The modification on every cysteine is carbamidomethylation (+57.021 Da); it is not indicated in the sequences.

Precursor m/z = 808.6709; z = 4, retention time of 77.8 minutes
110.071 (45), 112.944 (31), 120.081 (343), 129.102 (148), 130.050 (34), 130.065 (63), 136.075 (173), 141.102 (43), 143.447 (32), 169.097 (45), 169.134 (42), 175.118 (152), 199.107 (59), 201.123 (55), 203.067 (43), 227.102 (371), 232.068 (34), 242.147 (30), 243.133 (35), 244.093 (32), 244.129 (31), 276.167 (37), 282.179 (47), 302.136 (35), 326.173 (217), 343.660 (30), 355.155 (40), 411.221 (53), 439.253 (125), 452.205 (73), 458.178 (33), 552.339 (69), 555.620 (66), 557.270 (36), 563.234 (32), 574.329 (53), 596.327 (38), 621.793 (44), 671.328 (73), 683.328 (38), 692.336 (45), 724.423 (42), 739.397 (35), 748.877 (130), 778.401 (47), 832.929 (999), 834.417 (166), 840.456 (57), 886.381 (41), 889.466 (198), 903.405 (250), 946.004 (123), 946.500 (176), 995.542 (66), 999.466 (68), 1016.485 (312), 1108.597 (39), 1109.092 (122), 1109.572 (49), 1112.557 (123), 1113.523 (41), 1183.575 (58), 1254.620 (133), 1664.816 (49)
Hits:
  DSDKTIQDLPEVLLPALEAALCDKNAHVR	99%
PTMs: only the fixed ones; Molecular formula: C139H231N39O47S; Calculated monoisotopic mass: 3230.6605 Da; Precursor error: -1.9 ppm; Bonds covered: 18 of 28
Peak annotations: 175.12 y1 | 596.33 y5 | 724.42 y6 | 242.15 y6^3 | 999.47 y8 | 1112.56 y9 | 1183.58 y10 | 1254.62 y11 | 692.34 y12^2 | 748.88 y13^2 | 1664.82 y15 | 555.62 y15^3 | 889.47 y16^2 | 946.00 y17^2 | 995.54 y18^2 | 1108.60 y20^2 | 739.40 y20^3 | 203.07 b2 | 903.41 b8 | 452.21 b8^2 | 1016.49 b9 | 1113.52 b10 | 557.27 b10^2 | 621.79 b11^2 | 671.33 b12^2 | 832.93 b15^2 | 411.22 y7-H2O^2 | 683.33 y12-H2O^2 | 886.38 b8-NH3 | 141.10 int PA-CO | 169.10 int PA | 199.11 int PE-CO | 227.10 int PE | 243.13 int LE | 244.09 int QD | 244.13 int DK | 282.18 int LPA | 439.25 int LPEV | 552.34 int PEVLL | 110.07 immonium H | 946.50 y17^2 13C

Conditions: The sample analysed here came from Homo sapiens. Protein cleavage by trypsin. MS/MS fragmentation: HCD.